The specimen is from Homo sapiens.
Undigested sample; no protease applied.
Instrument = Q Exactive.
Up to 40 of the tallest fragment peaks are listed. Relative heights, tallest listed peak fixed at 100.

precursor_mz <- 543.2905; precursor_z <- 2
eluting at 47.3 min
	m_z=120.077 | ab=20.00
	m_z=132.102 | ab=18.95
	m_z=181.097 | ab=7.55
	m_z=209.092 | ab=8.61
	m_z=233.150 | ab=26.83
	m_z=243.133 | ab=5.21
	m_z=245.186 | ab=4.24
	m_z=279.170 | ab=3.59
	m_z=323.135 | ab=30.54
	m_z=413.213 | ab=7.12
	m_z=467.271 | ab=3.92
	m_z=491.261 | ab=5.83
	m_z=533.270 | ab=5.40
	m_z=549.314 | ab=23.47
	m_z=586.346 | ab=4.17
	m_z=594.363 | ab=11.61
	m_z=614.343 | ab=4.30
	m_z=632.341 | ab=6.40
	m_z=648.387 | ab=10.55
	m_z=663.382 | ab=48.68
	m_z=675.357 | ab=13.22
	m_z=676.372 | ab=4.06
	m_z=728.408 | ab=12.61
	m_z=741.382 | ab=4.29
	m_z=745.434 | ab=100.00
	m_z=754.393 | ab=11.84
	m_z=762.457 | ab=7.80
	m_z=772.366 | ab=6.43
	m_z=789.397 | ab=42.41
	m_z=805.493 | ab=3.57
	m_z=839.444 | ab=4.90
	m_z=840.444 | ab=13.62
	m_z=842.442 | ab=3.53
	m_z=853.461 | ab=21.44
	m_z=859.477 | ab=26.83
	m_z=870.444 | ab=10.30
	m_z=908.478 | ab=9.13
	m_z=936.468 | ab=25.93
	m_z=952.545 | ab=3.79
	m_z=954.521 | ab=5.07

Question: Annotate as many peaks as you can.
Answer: 132.102 y1 +L | 279.170 y2 +F | 549.314 y4 +RN | 648.387 y5 +V | 745.434 y6 +P | 859.477 y7 +N | 728.408 y6-NH3 | 209.092 b2-H2O | 323.135 b3-H2O | 675.357 b6-H2O | 789.397 b7-H2O | 936.468 b8-H2O | 467.271 NPVR internal | 614.343 PVRNF internal

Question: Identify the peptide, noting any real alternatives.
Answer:
#1 EPNPVRNFL (prob. 99%)

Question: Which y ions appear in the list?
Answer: y1, y2, y4, y5, y6 and y7.

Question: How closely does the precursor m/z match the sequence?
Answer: From the calculated m/z, 543.2905, an error of -0.1 ppm follows.

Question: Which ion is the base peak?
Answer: That's y6 at m/z 745.434, in other words the last 6 residues (PVRNFL), charge 1+.